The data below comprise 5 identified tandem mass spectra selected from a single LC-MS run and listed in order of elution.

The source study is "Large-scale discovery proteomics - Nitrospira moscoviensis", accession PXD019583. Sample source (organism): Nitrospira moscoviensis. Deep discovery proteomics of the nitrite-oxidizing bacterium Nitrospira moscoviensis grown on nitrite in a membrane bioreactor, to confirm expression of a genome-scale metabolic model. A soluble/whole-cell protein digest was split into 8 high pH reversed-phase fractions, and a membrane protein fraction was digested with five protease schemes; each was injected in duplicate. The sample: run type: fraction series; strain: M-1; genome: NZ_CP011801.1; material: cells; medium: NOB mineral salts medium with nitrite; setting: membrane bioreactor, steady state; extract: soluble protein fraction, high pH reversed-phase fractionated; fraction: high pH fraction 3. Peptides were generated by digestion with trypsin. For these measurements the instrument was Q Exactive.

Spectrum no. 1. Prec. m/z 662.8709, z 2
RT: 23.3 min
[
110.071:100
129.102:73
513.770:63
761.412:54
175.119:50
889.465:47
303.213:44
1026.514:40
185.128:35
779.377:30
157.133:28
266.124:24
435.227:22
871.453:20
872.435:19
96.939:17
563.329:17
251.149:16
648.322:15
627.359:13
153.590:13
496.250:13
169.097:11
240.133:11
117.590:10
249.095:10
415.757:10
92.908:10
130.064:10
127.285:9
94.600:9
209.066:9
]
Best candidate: ALIHQLESEKR isolated at M+1
Match probability: 99%
Peak identities: Imm-H (110.071), y8²⁺ (513.770), y6 (761.412), y1 (175.119), y7 (889.465), y2 (303.213), y8 (1026.514), b2 (185.128), a2 (157.133), HQ internal (266.124), y7-H2O (871.453), y7-NH3 (872.435), b5 (563.329), IH internal (251.149), y5 (648.322)

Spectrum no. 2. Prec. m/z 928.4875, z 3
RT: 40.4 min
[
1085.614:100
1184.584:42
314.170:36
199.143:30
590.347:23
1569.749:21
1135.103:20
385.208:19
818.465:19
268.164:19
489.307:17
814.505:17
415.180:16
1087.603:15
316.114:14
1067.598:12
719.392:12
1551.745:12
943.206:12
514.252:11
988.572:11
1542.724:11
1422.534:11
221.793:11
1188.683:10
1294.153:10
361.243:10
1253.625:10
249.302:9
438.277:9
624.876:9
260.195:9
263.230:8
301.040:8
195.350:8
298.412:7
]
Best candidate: VVDAEPGVRGDTASGGTKPAVVETGATIK isolated at M+1
Match probability: 90%
Peak identities: y11 (1085.614), b3 (314.170), b2 (199.143), y6 (590.347), b17 (1569.749), y24²⁺ (1135.103), b4 (385.208), y8 (818.465), PAV internal (268.164), y5 (489.307), VDAE internal (415.180), DAE internal (316.114), y11-H2O (1067.598), y7 (719.392), b17-H2O (1551.745), b5 (514.252), y10 (988.572), y3 (361.243), b27-NH3²⁺ (1253.625), y2 (260.195)

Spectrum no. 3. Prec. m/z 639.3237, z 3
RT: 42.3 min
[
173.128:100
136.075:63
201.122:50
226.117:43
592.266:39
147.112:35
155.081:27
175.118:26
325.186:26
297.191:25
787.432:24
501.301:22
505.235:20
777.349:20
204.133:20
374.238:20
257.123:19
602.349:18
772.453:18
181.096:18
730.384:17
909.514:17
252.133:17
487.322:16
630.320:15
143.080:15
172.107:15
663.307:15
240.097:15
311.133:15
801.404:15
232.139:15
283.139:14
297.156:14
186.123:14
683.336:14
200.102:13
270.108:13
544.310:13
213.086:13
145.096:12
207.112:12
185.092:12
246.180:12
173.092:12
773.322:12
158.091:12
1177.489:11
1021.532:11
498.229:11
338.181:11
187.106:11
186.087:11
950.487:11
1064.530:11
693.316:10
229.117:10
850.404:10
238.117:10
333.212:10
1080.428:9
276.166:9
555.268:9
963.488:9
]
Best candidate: SIQAAYNEEHGITPASVK isolated at M+1
Match probability: 90%
Peak identities: a2 (173.128), Imm-Y (136.075), b2 (201.122), y1 (147.112), y5 (501.301), y6 (602.349), y8 (772.453), y9 (909.514), y2 (246.180), y10-NH3 (1021.532), y3 (333.212)

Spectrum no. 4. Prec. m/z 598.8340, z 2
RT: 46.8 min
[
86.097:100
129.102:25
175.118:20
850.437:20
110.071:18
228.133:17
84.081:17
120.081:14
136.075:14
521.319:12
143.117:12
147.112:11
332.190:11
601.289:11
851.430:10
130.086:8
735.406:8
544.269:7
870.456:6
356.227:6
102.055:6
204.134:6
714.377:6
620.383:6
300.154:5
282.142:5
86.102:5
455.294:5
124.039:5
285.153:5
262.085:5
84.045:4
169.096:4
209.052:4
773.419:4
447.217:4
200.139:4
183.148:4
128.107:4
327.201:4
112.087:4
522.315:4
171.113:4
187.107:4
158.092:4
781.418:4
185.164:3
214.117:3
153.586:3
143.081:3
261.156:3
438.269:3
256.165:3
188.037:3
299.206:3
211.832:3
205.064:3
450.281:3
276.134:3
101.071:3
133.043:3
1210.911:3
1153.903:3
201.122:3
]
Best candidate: GGIVGVIGPN[Deamidated]GAGK
Match probability: 99%
Peak identities: Imm-L/I (86.097), y1-H2O (129.102), b3 (228.133), Imm-K-NH3 (84.081), y1 (147.112), y4 (332.190), y7 (601.289), y1-NH3 (130.086), y6 (544.269), y10 (870.456), y2 (204.134), y8 (714.377), y5 (447.217), a3 (200.139), b4 (327.201), y2-NH3 (187.107), VGV internal (256.165), a4 (299.206)

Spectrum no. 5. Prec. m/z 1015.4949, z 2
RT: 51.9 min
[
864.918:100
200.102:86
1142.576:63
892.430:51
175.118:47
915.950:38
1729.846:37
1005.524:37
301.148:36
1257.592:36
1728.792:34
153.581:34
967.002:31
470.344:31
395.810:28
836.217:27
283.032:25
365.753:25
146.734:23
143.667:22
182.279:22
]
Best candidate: AQTPSSSLDHLSESELTAR isolated at M+1
Match probability: 90%
Peak identities: y16²⁺ (864.918), b2 (200.102), y10 (1142.576), y8 (892.430), y1 (175.118), y9 (1005.524), b3 (301.148), y11 (1257.592)